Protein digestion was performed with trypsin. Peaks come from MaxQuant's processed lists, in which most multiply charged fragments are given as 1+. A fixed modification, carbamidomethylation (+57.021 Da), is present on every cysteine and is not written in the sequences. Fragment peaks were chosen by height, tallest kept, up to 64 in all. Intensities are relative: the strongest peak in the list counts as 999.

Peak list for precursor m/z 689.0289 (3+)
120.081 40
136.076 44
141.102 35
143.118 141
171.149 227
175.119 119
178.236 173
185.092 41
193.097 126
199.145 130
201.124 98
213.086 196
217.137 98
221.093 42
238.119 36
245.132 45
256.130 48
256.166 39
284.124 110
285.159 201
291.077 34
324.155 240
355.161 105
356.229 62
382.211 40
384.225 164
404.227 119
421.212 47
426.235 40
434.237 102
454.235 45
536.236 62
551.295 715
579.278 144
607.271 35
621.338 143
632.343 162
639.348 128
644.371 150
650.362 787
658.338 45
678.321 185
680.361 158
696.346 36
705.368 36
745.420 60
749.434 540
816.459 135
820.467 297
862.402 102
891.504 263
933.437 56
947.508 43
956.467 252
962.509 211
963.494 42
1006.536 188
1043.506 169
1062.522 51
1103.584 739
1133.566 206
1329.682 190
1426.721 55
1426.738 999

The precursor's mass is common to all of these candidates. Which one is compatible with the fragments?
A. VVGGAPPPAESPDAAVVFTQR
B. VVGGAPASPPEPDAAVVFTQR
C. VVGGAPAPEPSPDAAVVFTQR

Candidate B: VVGGAPASPPEPDAAVVFTQR. Tally of matched b and y ions: 13 for A, 15 for B and 13 for C.

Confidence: 0.99
Fragment assignments:
| m/z | ion |
|---|---|
| 175.119 | y1 +R |
| 404.227 | y3 +TQ |
| 551.295 | y4 +F |
| 650.362 | y5 +V |
| 749.434 | y6 +V |
| 820.467 | y7 +A |
| 891.504 | y8 +A |
| 1006.536 | y9 +D |
| 1103.584 | y10 +P |
| 1329.682 | y12 +PE |
| 1426.738 | y13 +P |
| 199.145 | b2 +VV |
| 256.166 | b3 +G |
| 384.225 | b5 +GA |
| 639.348 | b8 +PAS |
| 621.338 | b8-18 |
| 171.149 | a2 |
| 356.229 | a5 |
| 185.092 | int SP |
| 213.086 | int PD |
| 238.119 | int PAS-18 |
| 256.130 | int PAS |
| 284.124 | int PDA |
| 285.159 | int VGGA |
| 324.155 | int PPE |
| 355.161 | int PDAA |
| 421.212 | int PPEP |
| 536.236 | int PPEPD |
| 579.278 | int PASPPE |
| 607.271 | int PPEPDA |
| 120.081 | immonium F |